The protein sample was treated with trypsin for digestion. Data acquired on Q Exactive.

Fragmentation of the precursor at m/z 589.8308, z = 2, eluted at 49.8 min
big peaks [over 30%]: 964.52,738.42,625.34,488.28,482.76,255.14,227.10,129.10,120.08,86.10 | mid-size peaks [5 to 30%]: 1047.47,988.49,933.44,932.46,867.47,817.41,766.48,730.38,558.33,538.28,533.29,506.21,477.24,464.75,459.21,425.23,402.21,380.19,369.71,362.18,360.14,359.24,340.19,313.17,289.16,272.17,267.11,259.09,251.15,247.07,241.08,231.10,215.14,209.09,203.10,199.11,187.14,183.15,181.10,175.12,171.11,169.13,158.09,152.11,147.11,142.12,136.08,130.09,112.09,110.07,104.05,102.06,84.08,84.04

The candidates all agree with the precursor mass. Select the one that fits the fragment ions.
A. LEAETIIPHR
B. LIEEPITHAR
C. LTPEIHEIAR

Final answer: C, LTPEIHEIAR.

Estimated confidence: almost certain
Peak identities: 84.04 immonium E-H2O; 86.10 immonium L/I; 102.06 immonium E; 110.07 immonium H; 112.09 immonium R-NH3; 158.09 y1-NH3+; 171.11 internal TP-CO; 175.12 y1+; 181.10 internal TP-H2O; 187.14 a2+; 199.11 internal TP; 209.09 internal PE-H2O; 215.14 b2+; 227.10 internal PE; 251.15 internal IH; 267.11 internal HE; 313.17 y5++; 340.19 internal PEI; 359.24 y3+; 362.18 internal EIH-H2O; 369.71 y6++; 380.19 internal EIH; 425.23 y7-H2O++; 477.24 internal PEIH; 482.76 y8++; 488.28 y4+; 533.29 y9++; 625.34 y5+; 738.42 y6+; 867.47 y7+; 964.52 y8+